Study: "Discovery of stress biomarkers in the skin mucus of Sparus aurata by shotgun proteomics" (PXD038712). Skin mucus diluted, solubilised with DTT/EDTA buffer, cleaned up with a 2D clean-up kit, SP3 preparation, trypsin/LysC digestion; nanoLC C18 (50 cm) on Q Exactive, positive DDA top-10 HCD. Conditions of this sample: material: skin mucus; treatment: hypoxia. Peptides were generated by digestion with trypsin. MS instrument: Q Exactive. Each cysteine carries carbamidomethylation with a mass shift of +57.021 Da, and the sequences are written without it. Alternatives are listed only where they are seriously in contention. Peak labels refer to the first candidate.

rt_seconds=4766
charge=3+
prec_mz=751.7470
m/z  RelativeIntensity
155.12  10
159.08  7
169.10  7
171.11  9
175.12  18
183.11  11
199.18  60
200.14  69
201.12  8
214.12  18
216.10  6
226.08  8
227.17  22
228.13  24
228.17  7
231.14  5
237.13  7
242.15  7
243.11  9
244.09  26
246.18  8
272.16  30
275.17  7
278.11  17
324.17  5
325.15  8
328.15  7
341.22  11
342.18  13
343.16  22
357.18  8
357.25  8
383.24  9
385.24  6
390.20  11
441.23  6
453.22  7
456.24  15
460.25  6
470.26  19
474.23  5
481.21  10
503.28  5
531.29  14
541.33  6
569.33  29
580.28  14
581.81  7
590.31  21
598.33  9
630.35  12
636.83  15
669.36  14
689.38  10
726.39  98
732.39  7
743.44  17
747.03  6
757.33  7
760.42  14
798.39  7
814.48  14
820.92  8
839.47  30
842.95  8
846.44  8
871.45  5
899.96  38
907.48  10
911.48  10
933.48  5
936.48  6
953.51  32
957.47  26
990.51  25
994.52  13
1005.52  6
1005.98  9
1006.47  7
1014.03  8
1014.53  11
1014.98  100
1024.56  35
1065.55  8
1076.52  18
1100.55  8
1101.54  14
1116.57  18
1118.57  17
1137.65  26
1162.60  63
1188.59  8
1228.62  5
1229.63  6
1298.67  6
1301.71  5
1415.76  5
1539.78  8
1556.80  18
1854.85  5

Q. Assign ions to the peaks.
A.
  199.18 a2
  227.17 b2
  228.17 y2-H2O
  242.15 internal LGA
  246.18 y2
  324.17 internal SHV
  325.15 internal NEV-H2O
  328.15 internal PTE
  341.22 b3
  343.16 internal NEV
  357.18 internal INE
  383.24 y3
  441.23 internal PTEI
  456.24 internal INEV
  541.33 a5
  569.33 b5
  598.33 y5
  669.36 y6
  726.39 y7
  839.47 y8
  842.95 y15^2+
  936.48 y9-NH3
  953.51 y9
  1005.52 y18-NH3^2+
  1014.03 y18^2+
  1014.53 y18^2+ M+1
  1024.56 b9
  1116.57 y10
  1137.65 b10
  1539.78 y14-NH3
  1556.80 y14

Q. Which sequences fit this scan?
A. IINEVKPTEIYNLGAQSHVK (high)

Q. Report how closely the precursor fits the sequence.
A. The error is +1.2 ppm, given a calculated m/z of 751.7461.

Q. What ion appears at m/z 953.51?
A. The peak at m/z 953.51 belongs to y9, i.e. the last 9 residues (NLGAQSHVK), charge 1+.

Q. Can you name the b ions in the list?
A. b2, b3, b5, b9 and b10.

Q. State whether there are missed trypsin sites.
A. None.